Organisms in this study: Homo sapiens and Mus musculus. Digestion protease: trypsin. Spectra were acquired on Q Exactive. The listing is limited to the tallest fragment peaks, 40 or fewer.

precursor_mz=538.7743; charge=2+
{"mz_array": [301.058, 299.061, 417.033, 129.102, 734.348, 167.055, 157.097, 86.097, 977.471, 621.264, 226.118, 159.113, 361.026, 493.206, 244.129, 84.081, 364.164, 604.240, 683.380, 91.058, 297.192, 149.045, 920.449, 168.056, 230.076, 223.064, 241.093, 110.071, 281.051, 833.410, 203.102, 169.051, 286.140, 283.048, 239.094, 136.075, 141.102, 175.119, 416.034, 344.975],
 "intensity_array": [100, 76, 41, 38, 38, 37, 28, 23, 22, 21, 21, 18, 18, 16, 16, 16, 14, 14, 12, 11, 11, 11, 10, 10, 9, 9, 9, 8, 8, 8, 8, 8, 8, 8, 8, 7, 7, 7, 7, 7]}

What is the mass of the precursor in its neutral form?
Taking the proton mass 1.00728 off the m/z and then multiplying by 2 gives 1075.534 Da.

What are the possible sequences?
VGSVLQEGCGK
Est. probability: 99%
Other possibilities: -

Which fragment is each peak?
{"y4": 364.164, "y5": 493.206, "y6": 621.264, "y7": 734.348, "y8": 833.410, "y9": 920.449, "y10": 977.471, "b2": 157.097, "b3": 244.129, "y6-NH3": 604.240, "b3-H2O": 226.118, "a2": 129.102, "imm K-NH3": 84.081, "imm L/I": 86.097}

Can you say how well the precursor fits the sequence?
The deviation from the calculated m/z of 538.7739 is +0.8 ppm.